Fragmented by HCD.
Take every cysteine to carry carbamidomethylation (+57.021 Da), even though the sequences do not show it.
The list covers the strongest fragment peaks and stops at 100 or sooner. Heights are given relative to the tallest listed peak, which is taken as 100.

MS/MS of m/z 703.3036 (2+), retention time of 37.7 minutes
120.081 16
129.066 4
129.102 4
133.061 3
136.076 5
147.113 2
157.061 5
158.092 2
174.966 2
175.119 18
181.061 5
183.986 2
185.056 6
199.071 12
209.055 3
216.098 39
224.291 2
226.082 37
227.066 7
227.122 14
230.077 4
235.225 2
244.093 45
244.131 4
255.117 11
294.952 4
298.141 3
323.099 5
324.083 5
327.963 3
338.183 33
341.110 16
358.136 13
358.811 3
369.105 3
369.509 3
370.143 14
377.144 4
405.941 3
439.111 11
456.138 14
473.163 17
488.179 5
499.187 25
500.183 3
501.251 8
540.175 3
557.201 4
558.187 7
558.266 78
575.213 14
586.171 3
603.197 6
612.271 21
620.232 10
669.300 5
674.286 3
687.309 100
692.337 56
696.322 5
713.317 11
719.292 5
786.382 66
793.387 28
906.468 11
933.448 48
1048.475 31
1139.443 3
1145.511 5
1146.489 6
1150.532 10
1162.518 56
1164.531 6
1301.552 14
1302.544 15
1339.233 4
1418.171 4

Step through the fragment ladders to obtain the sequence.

The precursor ion at m/z 703.3036 carries charge 2+, so its neutral mass is 1404.593 Da.

The y ladder begins at 19.018 (water plus a proton) and is read from the C-terminus:
y1 175.119: +156.101 = R
y2 338.183: +163.064 = Y
y3 501.251: +163.068 = Y
y4 558.266: +57.015 = G
y5 687.309: +129.043 = E
y6 786.382: +99.073 = V
y7 933.448: +147.066 = F
y8 1048.475: +115.027 = D
y9 1162.518: +114.043 = N
Step from the last y ion to MH+: 243.08 = a gap (could be D + Q, or E + N, or G + W, in either order)

b series, read from the N-terminus, beginning at a proton (1.007):
b2 244.093: +243.086 = a gap (could be D + Q, or E + N, or G + W, in either order)
b3 358.136: +114.043 = N
b4 473.163: +115.027 = D
b5 620.232: +147.069 = F

From these steps alone: {243.086}NDFVEGYYR.

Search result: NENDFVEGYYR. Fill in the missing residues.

NE accounts for the 243.086 gap (calc. 243.086).
The whole peptide comes to 1404.595 Da, against 1404.593 measured.

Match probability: 99%
Peaks accounted for:
- 120.08: imm(F)
- 136.08: imm(Y)
- 158.09: y1-17
- 175.12: y1
- 216.10: a2
- 226.08: b2-18
- 227.07: b2-17
- 230.08: int. ND
- 244.09: b2
- 338.18: y2
- 341.11: b3-17
- 358.14: b3
- 377.14: int. NDF
- 456.14: b4-17
- 473.16: b4
- 501.25: y3
- 558.27: y4
- 620.23: b5
- 669.30: y5-18
- 687.31: y5
- 786.38: y6
- 933.45: y7
- 1048.48: y8
- 1162.52: y9